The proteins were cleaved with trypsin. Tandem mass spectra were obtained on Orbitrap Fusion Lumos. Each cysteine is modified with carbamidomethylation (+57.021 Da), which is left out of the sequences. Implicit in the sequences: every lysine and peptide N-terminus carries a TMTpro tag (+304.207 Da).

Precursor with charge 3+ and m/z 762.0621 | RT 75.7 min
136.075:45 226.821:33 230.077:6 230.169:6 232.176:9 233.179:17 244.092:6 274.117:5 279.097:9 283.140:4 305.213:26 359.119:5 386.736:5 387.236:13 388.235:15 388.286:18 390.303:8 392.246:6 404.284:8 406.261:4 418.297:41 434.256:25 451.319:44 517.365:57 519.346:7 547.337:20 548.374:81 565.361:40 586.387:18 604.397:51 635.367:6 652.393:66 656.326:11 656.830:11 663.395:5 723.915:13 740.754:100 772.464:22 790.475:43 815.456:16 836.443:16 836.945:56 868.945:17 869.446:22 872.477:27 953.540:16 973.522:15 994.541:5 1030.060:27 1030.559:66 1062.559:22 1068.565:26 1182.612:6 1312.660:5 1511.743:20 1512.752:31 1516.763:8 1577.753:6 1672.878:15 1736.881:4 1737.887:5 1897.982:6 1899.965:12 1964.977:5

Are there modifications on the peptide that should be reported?
No modifications to list.

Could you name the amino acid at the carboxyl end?
Lysine (K)

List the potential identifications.
LVSWYDNETGYSNK
ID confidence: near certain, 99%

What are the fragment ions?
136.075 [Imm-Y]; 230.077 [int(DN)]; 244.092 [int(NE)]; 274.117 [int(SW)]; 279.097 [int(YD)]; 305.213 [intact tag]; 359.119 [int(DNE)]; 390.303 [a1]; 418.297 [b1]; 451.319 [y1]; 517.365 [b2]; 565.361 [y2]; 586.387 [b3-H2O]; 604.397 [b3]; 635.367 [y3-NH3]; 652.393 [y3]; 772.464 [b4-H2O]; 790.475 [b4]; 815.456 [y4]; 872.477 [y5]; 953.540 [b5]; 973.522 [y6]; 1068.565 [b6]; 1182.612 [b7]